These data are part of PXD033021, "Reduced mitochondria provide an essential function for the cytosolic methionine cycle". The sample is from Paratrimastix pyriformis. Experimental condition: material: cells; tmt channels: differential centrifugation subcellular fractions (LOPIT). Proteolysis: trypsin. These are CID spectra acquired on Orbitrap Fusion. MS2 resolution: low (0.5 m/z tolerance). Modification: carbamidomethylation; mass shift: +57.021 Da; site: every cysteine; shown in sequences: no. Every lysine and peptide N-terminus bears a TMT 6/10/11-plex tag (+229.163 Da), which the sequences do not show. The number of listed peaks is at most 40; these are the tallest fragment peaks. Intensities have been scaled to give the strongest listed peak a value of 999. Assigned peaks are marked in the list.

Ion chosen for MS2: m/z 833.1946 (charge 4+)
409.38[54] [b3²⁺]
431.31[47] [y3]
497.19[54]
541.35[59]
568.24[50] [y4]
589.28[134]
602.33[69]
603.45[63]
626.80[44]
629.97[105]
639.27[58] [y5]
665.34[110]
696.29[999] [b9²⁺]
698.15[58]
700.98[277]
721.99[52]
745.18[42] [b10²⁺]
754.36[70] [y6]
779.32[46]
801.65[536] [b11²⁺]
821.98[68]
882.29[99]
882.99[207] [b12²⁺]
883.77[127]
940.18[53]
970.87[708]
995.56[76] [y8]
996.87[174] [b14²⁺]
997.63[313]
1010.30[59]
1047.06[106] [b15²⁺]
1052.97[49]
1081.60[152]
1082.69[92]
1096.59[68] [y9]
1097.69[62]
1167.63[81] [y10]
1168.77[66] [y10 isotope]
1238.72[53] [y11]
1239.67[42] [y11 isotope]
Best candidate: TKEPGSFGEPLYLDVAATIQN(+0.98)AHQQR
Est. probability: 0.90
Alternatives: TKEPGSFGEPLYLDVAATIQ(+0.98)NAHQQR (confidence 0.05)
The doubt is over which residue is modified.
PTMs: deamidation on N21 | Molecular formula: C142[13C]8H235N37[15N]2O46 | Calculated monoisotopic mass: 3328.7457 Da | Precursor mass error: +1.1 ppm | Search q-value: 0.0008 | Observed mass: 3328.749 Da